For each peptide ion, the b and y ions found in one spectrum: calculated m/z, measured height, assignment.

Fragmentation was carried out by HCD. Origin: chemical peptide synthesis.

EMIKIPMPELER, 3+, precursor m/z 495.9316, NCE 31
175.119 8 y1
261.090 3 b2
304.162 3 y2
322.174 36 y5²⁺
356.707 2 b6²⁺
374.174 2 b3
417.246 17 y3
470.753 1 b8²⁺
502.269 2 b4
546.288 19 y4
615.353 5 b5
643.341 100 y5
774.381 2 y6
871.434 11 y7
984.518 2 y8

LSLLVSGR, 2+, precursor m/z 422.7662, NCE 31
175.119 9 y1
201.123 29 b2
232.140 5 y2
314.207 14 b3
319.172 34 y3
418.241 100 y4
427.292 1 b4
531.325 85 y5
644.409 53 y6
731.441 51 y7

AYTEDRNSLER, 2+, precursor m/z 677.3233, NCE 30
175.119 61 y1
235.108 19 b2
304.162 4 y2
336.155 5 b3
387.714 100 y6²⁺
445.228 38 y7²⁺
504.278 7 y4
509.749 4 y8²⁺
560.273 8 y9²⁺
618.321 12 y5
641.805 2 y10²⁺
736.326 2 b6
850.369 1 b7
937.401 5 b8
1050.485 7 b9
1179.528 44 b10

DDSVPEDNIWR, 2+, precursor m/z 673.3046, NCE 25
175.119 2 y1
231.061 6 b2
318.093 23 b3
361.198 2 y2
417.162 6 b4
465.227 34 y7²⁺
514.762 3 y8²⁺
588.325 2 y4
703.352 2 y5
832.395 2 y6
929.448 100 y7
1028.516 1 y8

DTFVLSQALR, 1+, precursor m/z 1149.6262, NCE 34
175.119 66 y1
217.082 5 b2
288.203 7 y2
359.240 10 y3
364.150 40 b3
463.219 61 b4
487.299 8 y4
574.331 8 y5
576.303 23 b5
663.335 9 b6
687.415 4 y6
786.483 4 y7
791.393 4 b7
862.430 17 b8
933.552 5 y8
975.515 2 b9
1034.599 100 y9

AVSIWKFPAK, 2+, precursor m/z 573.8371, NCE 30
147.113 21 y1
171.113 48 b2
218.150 6 y2
258.145 37 b3
315.203 41 y3
371.229 7 b4
388.726 18 y6²⁺
445.268 13 y7²⁺
462.271 38 y4
488.784 86 y8²⁺
538.319 13 y9²⁺
557.308 7 b5
590.366 32 y5
776.445 100 y6
832.472 12 b7
889.529 20 y7
929.524 2 b8
976.561 93 y8
1000.561 6 b9

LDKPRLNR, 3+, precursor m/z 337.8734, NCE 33
175.119 44 y1
279.677 3 y4²⁺
289.162 4 y2
328.204 44 y5²⁺
362.229 1 b6²⁺
392.251 100 y6²⁺
402.246 9 y3
419.251 5 b7²⁺
449.764 74 y7²⁺
610.367 4 b5
655.400 4 y5